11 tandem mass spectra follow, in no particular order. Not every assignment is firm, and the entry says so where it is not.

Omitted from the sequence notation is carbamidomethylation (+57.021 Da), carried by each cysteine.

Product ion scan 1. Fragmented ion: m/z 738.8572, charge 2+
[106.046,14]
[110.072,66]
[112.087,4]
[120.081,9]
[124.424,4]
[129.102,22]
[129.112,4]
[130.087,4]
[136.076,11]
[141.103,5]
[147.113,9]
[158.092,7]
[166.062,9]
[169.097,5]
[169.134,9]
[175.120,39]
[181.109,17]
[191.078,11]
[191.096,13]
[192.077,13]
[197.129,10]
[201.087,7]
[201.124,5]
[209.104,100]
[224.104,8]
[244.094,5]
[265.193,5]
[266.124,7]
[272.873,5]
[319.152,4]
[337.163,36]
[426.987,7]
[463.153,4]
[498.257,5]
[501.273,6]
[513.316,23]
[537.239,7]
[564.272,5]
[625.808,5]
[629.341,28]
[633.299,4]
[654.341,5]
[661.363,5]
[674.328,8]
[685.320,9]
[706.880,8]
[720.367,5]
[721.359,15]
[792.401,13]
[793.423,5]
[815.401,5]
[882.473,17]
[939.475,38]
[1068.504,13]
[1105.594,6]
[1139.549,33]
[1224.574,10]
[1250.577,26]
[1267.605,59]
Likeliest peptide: none found

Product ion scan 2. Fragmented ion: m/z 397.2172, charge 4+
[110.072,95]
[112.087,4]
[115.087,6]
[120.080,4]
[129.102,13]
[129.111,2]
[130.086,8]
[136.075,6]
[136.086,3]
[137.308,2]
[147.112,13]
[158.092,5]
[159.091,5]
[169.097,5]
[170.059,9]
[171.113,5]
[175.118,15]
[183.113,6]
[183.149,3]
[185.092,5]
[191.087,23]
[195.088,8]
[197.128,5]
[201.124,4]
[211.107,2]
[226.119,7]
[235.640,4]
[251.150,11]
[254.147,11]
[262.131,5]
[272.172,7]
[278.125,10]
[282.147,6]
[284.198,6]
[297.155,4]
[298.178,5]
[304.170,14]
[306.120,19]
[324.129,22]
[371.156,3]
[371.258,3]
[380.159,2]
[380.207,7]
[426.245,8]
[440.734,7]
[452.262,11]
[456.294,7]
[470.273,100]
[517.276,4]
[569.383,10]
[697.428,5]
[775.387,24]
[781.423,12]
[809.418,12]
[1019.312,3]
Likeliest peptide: no peptide assigned

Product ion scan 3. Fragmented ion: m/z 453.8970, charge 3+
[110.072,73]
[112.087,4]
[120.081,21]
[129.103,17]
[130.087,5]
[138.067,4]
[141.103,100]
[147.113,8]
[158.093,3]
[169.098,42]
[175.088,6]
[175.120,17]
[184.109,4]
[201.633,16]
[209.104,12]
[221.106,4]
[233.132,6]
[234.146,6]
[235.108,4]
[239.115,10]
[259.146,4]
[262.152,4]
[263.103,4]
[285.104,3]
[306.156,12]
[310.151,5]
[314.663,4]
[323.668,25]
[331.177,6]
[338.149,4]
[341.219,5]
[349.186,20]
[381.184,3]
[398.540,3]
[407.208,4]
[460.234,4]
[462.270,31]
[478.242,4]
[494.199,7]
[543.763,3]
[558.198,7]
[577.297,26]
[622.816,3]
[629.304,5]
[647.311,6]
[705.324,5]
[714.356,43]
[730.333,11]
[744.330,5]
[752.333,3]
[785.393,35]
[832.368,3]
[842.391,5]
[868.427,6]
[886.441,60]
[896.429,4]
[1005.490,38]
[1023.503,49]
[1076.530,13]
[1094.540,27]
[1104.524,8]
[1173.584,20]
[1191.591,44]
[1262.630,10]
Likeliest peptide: unassigned

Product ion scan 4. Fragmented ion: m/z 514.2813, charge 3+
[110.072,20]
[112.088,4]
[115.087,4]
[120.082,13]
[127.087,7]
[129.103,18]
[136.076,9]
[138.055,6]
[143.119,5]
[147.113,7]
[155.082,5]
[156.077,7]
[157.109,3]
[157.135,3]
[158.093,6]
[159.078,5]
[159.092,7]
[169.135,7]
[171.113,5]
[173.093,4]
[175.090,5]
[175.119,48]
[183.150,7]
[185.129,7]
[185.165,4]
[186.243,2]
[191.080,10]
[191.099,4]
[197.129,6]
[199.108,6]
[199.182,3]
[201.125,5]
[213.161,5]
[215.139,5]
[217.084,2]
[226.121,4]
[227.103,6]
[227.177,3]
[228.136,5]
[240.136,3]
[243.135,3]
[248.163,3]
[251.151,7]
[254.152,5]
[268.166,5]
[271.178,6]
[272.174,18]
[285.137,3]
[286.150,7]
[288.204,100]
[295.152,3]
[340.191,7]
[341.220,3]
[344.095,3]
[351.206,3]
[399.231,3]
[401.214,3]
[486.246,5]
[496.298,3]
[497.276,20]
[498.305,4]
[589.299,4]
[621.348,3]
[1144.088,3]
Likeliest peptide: unknown

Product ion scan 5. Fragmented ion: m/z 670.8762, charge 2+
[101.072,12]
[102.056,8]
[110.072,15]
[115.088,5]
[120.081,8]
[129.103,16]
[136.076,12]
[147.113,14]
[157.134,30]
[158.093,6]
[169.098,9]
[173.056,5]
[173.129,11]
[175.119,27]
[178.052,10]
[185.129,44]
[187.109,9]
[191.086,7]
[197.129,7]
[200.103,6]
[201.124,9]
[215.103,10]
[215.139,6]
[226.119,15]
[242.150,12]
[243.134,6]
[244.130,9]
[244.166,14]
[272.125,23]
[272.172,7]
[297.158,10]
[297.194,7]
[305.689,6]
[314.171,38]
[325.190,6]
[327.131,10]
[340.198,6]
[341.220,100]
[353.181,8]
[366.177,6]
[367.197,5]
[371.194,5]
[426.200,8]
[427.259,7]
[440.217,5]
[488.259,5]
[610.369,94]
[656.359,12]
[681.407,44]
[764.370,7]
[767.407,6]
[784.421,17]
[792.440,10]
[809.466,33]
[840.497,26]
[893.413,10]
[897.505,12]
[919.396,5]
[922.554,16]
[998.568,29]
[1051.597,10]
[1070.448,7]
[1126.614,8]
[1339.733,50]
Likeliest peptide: unassigned

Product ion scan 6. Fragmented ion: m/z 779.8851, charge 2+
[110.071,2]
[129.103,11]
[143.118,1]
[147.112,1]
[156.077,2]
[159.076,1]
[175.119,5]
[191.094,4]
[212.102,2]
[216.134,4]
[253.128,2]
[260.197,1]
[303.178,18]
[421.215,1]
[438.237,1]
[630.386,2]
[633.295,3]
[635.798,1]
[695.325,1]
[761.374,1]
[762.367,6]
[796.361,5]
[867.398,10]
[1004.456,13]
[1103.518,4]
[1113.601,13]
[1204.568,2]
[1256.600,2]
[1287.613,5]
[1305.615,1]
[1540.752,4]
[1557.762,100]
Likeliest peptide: not identified

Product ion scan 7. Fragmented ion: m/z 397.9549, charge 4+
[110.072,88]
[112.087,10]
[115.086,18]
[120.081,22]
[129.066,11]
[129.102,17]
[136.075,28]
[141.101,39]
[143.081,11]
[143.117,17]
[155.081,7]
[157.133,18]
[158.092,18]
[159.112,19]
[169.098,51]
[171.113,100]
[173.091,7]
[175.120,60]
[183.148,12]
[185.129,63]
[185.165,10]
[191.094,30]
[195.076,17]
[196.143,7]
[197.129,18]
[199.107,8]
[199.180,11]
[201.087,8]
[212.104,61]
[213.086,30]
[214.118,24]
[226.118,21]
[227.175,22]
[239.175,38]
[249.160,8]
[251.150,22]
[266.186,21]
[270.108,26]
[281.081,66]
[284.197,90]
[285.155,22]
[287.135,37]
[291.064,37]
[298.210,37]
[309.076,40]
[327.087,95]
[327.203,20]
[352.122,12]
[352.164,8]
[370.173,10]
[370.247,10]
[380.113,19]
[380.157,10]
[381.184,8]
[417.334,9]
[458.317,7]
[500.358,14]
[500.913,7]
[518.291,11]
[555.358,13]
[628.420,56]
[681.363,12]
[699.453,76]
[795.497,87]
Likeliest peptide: unknown

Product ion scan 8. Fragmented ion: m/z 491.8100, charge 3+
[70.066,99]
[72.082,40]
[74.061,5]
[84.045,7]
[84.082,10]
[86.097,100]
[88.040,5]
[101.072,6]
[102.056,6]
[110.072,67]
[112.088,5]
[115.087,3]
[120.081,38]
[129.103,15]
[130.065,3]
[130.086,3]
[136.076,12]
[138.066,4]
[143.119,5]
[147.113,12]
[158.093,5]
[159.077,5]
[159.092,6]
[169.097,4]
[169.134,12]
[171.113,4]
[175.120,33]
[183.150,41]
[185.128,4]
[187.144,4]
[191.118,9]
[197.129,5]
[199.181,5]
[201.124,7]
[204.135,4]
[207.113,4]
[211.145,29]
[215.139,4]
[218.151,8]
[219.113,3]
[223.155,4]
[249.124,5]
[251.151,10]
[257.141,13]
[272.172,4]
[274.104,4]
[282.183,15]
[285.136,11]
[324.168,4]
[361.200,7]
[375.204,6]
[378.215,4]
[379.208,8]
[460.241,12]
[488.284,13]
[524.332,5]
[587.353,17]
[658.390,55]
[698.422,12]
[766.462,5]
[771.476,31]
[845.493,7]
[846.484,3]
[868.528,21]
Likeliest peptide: unassigned

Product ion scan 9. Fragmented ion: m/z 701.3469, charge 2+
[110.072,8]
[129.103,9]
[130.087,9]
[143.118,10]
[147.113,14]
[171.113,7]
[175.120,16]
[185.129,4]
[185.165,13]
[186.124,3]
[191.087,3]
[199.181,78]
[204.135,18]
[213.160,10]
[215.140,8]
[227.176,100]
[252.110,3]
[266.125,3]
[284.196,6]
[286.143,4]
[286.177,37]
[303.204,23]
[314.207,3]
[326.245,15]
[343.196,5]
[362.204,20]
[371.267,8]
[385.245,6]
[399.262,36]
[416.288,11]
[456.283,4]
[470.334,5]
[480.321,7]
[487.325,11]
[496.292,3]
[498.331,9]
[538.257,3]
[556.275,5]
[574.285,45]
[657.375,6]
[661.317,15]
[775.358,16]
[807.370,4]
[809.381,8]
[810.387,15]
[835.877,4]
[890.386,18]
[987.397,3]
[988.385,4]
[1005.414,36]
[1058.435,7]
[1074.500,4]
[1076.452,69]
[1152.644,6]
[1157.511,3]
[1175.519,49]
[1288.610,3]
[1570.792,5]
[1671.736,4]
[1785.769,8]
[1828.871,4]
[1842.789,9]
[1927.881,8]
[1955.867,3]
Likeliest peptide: no reliable match

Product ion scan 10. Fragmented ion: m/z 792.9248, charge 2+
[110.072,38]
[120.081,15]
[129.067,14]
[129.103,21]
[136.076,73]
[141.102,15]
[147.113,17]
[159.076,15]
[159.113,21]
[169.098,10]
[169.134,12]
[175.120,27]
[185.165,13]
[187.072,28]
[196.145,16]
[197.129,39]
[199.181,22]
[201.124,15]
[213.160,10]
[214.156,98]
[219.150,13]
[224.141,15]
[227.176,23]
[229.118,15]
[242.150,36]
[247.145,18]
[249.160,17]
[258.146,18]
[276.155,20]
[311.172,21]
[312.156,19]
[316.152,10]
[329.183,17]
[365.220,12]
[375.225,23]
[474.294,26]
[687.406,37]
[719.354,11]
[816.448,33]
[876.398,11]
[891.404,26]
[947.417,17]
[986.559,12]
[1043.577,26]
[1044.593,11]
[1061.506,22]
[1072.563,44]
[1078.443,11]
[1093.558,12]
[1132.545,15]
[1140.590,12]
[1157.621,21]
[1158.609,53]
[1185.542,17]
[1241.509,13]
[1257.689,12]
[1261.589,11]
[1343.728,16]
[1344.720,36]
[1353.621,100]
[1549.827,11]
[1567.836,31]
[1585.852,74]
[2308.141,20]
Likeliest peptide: not identified

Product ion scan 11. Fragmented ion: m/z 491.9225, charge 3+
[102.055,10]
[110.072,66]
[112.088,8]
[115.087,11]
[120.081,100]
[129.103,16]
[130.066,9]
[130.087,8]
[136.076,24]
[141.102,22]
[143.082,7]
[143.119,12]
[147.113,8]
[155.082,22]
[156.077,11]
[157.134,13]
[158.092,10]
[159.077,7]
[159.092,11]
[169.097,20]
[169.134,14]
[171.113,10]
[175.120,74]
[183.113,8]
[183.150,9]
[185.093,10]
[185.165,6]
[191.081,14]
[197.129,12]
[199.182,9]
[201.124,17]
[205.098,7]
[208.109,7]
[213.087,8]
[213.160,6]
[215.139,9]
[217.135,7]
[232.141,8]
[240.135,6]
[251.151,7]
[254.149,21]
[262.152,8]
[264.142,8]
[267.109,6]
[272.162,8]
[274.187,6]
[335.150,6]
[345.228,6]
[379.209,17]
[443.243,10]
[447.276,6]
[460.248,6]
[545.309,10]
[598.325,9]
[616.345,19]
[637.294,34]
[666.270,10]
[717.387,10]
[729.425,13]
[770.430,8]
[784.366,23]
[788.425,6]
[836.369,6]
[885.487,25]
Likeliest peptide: none found

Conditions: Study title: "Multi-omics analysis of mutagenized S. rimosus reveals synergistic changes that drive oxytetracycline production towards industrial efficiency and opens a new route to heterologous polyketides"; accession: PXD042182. The sample was prepared from Streptomyces rimosus subsp. rimosus. Multi-omics comparison of wild-type Streptomyces rimosus with a classical-mutagenesis oxytetracycline hyperproducer, and a derivative in which the oxytetracycline cluster was deleted, grown in mannitol minimal medium. Label-free proteomes were taken during the oxytetracycline production phase (24 h) in biological triplicates. The runs here are MaxQuant peak-list partitions that each contain spectra from all samples. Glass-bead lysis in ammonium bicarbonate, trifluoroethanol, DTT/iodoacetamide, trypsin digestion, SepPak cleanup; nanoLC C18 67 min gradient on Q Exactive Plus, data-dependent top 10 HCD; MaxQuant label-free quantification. Proteolytic enzyme: trypsin. Fragments with a clear isotope pattern were recalculated as singly charged ions.